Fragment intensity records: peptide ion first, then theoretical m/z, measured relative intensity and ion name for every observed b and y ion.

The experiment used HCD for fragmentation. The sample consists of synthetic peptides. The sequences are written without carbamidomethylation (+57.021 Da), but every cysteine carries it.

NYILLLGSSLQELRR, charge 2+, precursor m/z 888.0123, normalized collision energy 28
175.119; 87 y1 / 278.114; 56 b2 / 391.198; 96 b3 / 444.304; 57 y3 / 494.780; 9 y8++ /
504.282; 100 b4 / 523.291; 13 y9++ / 579.833; 13 y10++ / 617.366; 68 b5 / 636.375; 20 y11++ /
692.917; 19 y12++ / 730.450; 32 b6 / 749.459; 38 y13++ / 787.471; 5 b7 / 814.489; 8 y6 /
830.991; 12 y14++ / 874.503; 9 b8 / 901.521; 8 y7 / 988.553; 14 y8 / 1045.575; 64 y9 /
1158.659; 29 y10 / 1271.743; 19 y11 / 1331.721; 13 b12 / 1384.827; 18 y12 / 1600.906; 55 b14

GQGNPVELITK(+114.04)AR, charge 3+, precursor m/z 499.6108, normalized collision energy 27
175.119; 3 y1 / 186.087; 21 b2 / 243.109; 3 b3 / 246.156; 11 y2 / 295.174; 9 y4++ /
351.716; 9 y5++ / 357.152; 9 b4 / 408.259; 2 y6++ / 454.204; 6 b5 / 472.780; 1 y7++ /
488.294; 22 y3 / 553.273; 4 b6 / 570.840; 50 y9++ / 589.342; 100 y4 / 627.862; 3 y10++ /
656.373; 8 y11++ / 682.315; 14 b7 / 702.426; 41 y5 / 720.402; 2 y12++ / 795.400; 13 b8 /
815.510; 23 y6 / 908.484; 1 b9 / 944.552; 35 y7 / 1043.621; 4 y8 / 1140.674; 3 y9

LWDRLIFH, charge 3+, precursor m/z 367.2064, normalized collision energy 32
156.077; 100 y1 / 303.145; 18 y2 / 343.211; 5 y5++ / 400.724; 8 y6++ / 416.229; 1 y3 /
493.764; 9 y7++ / 529.313; 2 y4 / 571.299; 13 b4 / 684.383; 19 b5 / 800.441; 6 y6

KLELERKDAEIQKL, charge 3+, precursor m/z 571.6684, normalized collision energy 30
132.102; 10 y1 / 242.186; 10 b2 / 260.197; 41 y2 / 371.229; 10 b3 / 388.255; 5 y3 /
449.279; 3 b7++ / 501.340; 3 y4 / 506.793; 10 b8++ / 542.311; 3 b9++ / 550.825; 3 y9++ /
606.833; 30 b10++ / 613.356; 2 b5 / 615.346; 3 y10++ / 663.375; 49 b11++ / 671.888; 25 y11++ /
701.419; 6 y6 / 727.404; 100 b12++ / 736.409; 59 y12++ / 791.452; 8 b13++ / 792.951; 52 y13++ /
1212.658; 6 b10 / 1325.742; 3 b11

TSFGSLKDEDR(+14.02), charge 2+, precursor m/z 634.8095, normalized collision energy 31
189.087; 18 b2 / 189.135; 34 y1 / 304.162; 12 y2 / 338.667; 3 y5++ / 393.177; 2 b4 /
395.209; 5 y6++ / 433.204; 19 y3 / 438.725; 10 y7++ / 467.235; 38 y8++ / 480.209; 3 b5 /
540.770; 100 y9++ / 548.231; 34 y4 / 584.286; 52 y10++ / 593.293; 2 b6 / 676.326; 49 y5 /
789.410; 29 y6 / 836.415; 6 b8 / 876.442; 23 y7 / 933.464; 67 y8 / 965.457; 4 b9 /
1080.532; 37 y9 / 1167.564; 1 y10

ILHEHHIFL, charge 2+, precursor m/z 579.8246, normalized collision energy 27
132.102; 3 y1 / 227.175; 10 b2 / 279.170; 80 y2 / 364.234; 19 b3 / 384.201; 80 b6++ /
392.254; 5 y3 / 440.743; 100 b7++ / 466.741; 93 y7++ / 493.277; 7 b4 / 514.277; 83 b8++ /
523.283; 42 y8++ / 529.313; 9 y4 / 630.336; 18 b5 / 666.372; 13 y5 / 767.395; 78 b6 /
795.415; 17 y6 / 880.479; 57 b7 / 932.474; 36 y7 / 1027.547; 3 b8 / 1045.558; 4 y8

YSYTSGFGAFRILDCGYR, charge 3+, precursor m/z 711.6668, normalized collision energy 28
175.119; 3 y1 / 251.103; 27 b2 / 414.166; 2 b3 / 515.214; 5 b4 / 526.769; 1 y8++ /
555.234; 31 y4 / 600.303; 2 y9++ / 635.822; 2 y10++ / 664.332; 18 y11++ / 670.261; 2 y5 /
737.867; 14 y12++ / 766.377; 45 y13++ / 783.345; 2 y6 / 809.893; 96 y14++ / 860.417; 100 y15++ /
896.429; 2 y7 / 941.949; 94 y16++ / 985.465; 58 y17++

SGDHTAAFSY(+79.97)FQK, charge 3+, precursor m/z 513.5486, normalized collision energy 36
145.061; 3 b2 / 147.113; 35 y1 / 275.171; 18 y2 / 285.119; 2 b6++ / 376.654; 4 y5++ /
397.147; 14 b4 / 422.240; 39 y3 / 450.189; 2 y6++ / 498.194; 24 b5 / 569.231; 54 b6 /
640.269; 90 b7 / 665.269; 53 y4 / 752.302; 100 y5 / 787.337; 12 b8 / 899.370; 17 y6 /
970.407; 6 y7

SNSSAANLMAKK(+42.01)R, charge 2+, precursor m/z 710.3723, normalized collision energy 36
175.119; 33 y1 / 202.082; 74 b2 / 289.114; 19 b3 / 345.224; 21 y2 / 473.319; 23 y3 /
487.284; 6 y8++ / 522.803; 10 y9++ / 544.357; 48 y4 / 566.319; 3 y10++ / 609.835; 14 y11++ /
675.397; 92 y5 / 788.481; 59 y6 / 902.524; 89 y7 / 973.561; 100 y8 / 1044.598; 49 y9 /
1131.630; 46 y10 / 1218.662; 39 y11

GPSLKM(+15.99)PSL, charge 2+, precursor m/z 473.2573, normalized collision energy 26
132.102; 26 y1 / 155.081; 52 b2 / 219.134; 8 y2 / 242.114; 39 b3 / 315.668; 7 b6++ /
316.187; 34 y3 / 352.704; 4 y6++ / 355.198; 12 b4 / 364.194; 2 b7++ / 396.220; 5 y7++ /
407.710; 42 b8++ / 444.747; 31 y8++ / 463.222; 19 y4 / 483.293; 14 b5 / 591.317; 79 y5 /
630.328; 40 b6 / 704.401; 37 y6 / 791.433; 100 y7 / 814.413; 24 b8

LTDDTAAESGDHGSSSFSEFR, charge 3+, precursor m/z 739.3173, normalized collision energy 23
215.139; 36 b2 / 322.187; 3 y2 / 330.166; 4 b3 / 445.193; 7 b4 / 546.241; 6 b5 /
570.757; 3 y10++ / 617.278; 4 b6 / 656.781; 4 y12++ / 688.315; 1 b7 / 700.297; 12 y13++ /
764.819; 13 y14++ / 800.337; 35 y15++ / 817.357; 1 b8 / 835.856; 33 y16++ / 886.380; 22 y17++ /
943.893; 19 y18++ / 1001.406; 100 y19++ / 1003.448; 3 y9 / 1051.930; 30 y20++